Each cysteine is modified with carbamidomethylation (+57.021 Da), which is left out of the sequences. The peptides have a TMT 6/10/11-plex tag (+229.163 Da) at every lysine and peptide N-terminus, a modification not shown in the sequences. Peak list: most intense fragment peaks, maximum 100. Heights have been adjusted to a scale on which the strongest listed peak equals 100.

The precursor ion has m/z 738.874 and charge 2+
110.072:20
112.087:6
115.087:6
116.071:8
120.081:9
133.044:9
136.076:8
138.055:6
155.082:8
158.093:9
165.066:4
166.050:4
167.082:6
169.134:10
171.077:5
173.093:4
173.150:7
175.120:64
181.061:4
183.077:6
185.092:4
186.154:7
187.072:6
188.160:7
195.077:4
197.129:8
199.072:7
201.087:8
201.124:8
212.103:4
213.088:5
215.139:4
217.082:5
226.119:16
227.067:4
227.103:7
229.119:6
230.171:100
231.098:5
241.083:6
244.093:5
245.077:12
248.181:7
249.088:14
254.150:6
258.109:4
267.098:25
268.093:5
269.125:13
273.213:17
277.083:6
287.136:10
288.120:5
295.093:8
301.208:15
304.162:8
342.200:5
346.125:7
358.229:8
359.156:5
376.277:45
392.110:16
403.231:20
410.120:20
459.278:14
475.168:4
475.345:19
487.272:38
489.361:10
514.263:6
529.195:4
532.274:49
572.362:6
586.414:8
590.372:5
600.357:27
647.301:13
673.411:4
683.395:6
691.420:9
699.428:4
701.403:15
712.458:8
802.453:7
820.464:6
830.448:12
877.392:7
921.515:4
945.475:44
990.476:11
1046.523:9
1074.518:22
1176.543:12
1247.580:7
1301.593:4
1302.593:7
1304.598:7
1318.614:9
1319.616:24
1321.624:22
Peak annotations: 175.120 -> y1; 304.162 -> y2; 403.231 -> y3; 532.274 -> y4; 647.301 -> y5; 877.392 -> y7; 990.476 -> y8; 1176.543 -> y10; 301.208 -> b1; 358.229 -> b2; 487.272 -> b3; 600.357 -> b4; 701.403 -> b5; 830.448 -> b6; 945.475 -> b7; 1074.518 -> b8; 158.093 -> y1-NH3; 287.136 -> y2-NH3; 514.263 -> y4-H2O; 683.395 -> b5-H2O; 273.213 -> a1; 459.278 -> a3; 572.362 -> a4; 673.411 -> a5; 802.453 -> a6; 1046.523 -> a8; 346.125 -> internal TQ[+0.9840]D; 475.168 -> internal TQ[+0.9840]DE; 112.087 -> imm(R-NH3); 230.171 -> cleaved tag
Matches:
1) AGELTQ[+0.9840]DEVER (0.45)

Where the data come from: The specimen is from Mus musculus. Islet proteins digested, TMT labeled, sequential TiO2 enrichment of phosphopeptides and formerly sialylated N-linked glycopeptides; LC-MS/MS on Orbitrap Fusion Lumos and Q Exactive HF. Conditions of this sample: strain: C57BL/6J; material: pancreatic islets.